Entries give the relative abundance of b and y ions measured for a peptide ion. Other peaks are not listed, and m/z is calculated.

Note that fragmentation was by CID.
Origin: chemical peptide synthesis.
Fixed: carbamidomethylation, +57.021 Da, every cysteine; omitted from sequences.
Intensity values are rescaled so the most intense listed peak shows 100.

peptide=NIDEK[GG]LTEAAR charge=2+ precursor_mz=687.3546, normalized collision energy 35
- 228.134   13 b2
- 246.156   8 y2
- 317.193   35 y3
- 343.161   8 b3
- 446.236   45 y4
- 451.756   12 y7²⁺
- 472.204   10 b4
- 516.278   9 y8²⁺
- 529.262   3 b8²⁺
- 547.283   93 y5
- 564.780   15 b9²⁺
- 573.791   99 y9²⁺
- 600.299   13 b10²⁺
- 630.333   99 y10²⁺
- 660.367   92 y6
- 714.342   18 b5
- 827.426   27 b6
- 902.505   44 y7
- 928.473   17 b7
- 1031.548   32 y8
- 1057.516   20 b8
- 1128.553   18 b9
- 1146.575   100 y9
- 1199.590   19 b10

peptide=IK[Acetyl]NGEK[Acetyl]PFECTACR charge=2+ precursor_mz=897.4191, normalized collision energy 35
- 284.197   4 b2
- 335.150   2 y2
- 398.240   3 b3
- 406.187   3 y3
- 455.261   1 b4
- 507.234   4 y4
- 584.304   5 b5
- 605.771   2 y9²⁺
- 667.265   13 y5
- 754.409   22 b6
- 755.824   10 y12²⁺
- 796.308   9 y6
- 840.877   4 y13²⁺
- 943.376   2 y7
- 998.531   4 b8
- 1040.429   100 y8
- 1127.573   5 b9
- 1210.534   22 y9
- 1287.604   2 b10
- 1339.577   3 y10
- 1388.651   1 b11
- 1396.598   10 y11
- 1459.689   2 b12
- 1510.641   18 y12
- 1619.719   2 b13

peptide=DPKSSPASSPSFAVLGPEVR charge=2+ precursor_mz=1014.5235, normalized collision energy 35
- 557.304   2 y5
- 670.388   1 y6
- 908.484   6 y18²⁺
- 957.010   100 y19²⁺
- 1171.647   3 y11
- 1258.679   1 y12
- 1513.801   4 y15
- 1600.833   1 y16
- 1687.865   1 y17

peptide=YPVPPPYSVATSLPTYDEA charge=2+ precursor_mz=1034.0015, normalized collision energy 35
- 360.192   2 b3
- 497.188   2 y4
- 695.288   90 y6
- 808.372   35 y7
- 814.413   4 b7
- 895.404   13 y8
- 901.445   2 b8
- 996.452   13 y9
- 1000.514   16 b9
- 1067.489   12 y10
- 1071.551   14 b10
- 1166.558   2 y11
- 1172.599   16 b11
- 1253.590   2 y12
- 1259.631   33 b12
- 1372.715   100 b13
- 1570.815   2 b15
- 1707.811   5 y16
- 1733.879   4 b16
- 1848.905   1 b17

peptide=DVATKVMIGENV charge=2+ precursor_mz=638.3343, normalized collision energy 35
- 215.103   9 b2
- 232.129   17 y2
- 286.140   4 b3
- 361.172   2 y3
- 373.199   5 b7²⁺
- 387.187   8 b4
- 418.193   41 y4
- 458.252   4 b9²⁺
- 495.768   2 y9²⁺
- 515.282   11 b5
- 522.773   11 b10²⁺
- 531.277   52 y5
- 579.795   37 b11²⁺
- 580.821   77 y11²⁺
- 614.351   17 b6
- 662.318   11 y6
- 745.391   38 b7
- 761.386   12 y7
- 858.475   100 b8
- 889.481   8 y8
- 915.497   6 b9
- 990.529   10 y9
- 1044.539   29 b10
- 1061.566   14 y10
- 1158.582   2 b11
- 1160.634   3 y11

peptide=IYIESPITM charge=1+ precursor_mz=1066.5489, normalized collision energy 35
- 364.190   2 y3
- 461.243   100 y4
- 519.281   5 b4
- 548.275   47 y5
- 606.313   16 b5
- 677.317   12 y6
- 703.366   23 b6
- 790.401   20 y7
- 816.450   46 b7
- 917.498   72 b8
- 953.465   4 y8

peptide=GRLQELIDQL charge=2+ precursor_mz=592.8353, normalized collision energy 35
- 260.160   7 y2
- 349.203   6 b6²⁺
- 375.187   49 y3
- 405.745   7 b7²⁺
- 455.272   15 b4
- 463.259   9 b8²⁺
- 488.271   18 y4
- 527.288   96 b9²⁺
- 564.325   28 y9²⁺
- 584.315   100 b5
- 601.356   3 y5
- 697.399   26 b6
- 730.398   6 y6
- 810.483   99 b7
- 925.510   18 b8
- 971.541   3 y8
- 1053.569   4 b9

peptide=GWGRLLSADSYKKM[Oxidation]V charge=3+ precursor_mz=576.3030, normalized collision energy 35
- 244.108   16 b2
- 265.122   6 y2
- 342.203   12 b6²⁺
- 385.719   6 b7²⁺
- 386.207   75 y6²⁺
- 393.217   9 y3
- 421.238   9 b8²⁺
- 443.721   16 y7²⁺
- 457.231   16 b4
- 478.751   6 b9²⁺
- 479.239   22 y8²⁺
- 521.312   31 y4
- 522.267   41 b10²⁺
- 570.315   19 b5
- 635.839   9 y11²⁺
- 667.846   19 b12²⁺
- 683.399   34 b6
- 684.375   38 y5
- 713.890   22 y12²⁺
- 731.894   100 b13²⁺
- 742.401   72 y13²⁺
- 770.431   19 b7
- 771.407   31 y6
- 805.411   16 b14²⁺
- 841.468   19 b8
- 886.434   19 y7
- 956.495   53 b9
- 957.471   34 y8
- 1043.527   3 b10
- 1044.503   9 y9
- 1206.590   6 b11

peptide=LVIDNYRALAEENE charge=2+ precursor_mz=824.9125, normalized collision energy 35
- 262.103   8 y2
- 326.244   2 b3
- 391.146   11 y3
- 441.271   8 b4
- 466.228   2 y8²⁺
- 520.189   16 y4
- 555.314   5 b5
- 565.322   3 b10²⁺
- 591.226   39 y5
- 604.781   1 y10²⁺
- 629.843   12 b11²⁺
- 662.294   3 y11²⁺
- 694.364   18 b12²⁺
- 704.310   11 y6
- 718.377   21 b6
- 751.386   42 b13²⁺
- 768.370   3 y13²⁺
- 775.347   22 y7
- 874.478   20 b7
- 931.448   11 y8
- 945.515   15 b8
- 1058.599   100 b9
- 1094.511   6 y9
- 1129.636   68 b10
- 1208.554   7 y10
- 1258.679   57 b11
- 1323.581   10 y11
- 1387.722   28 b12
- 1436.665   8 y12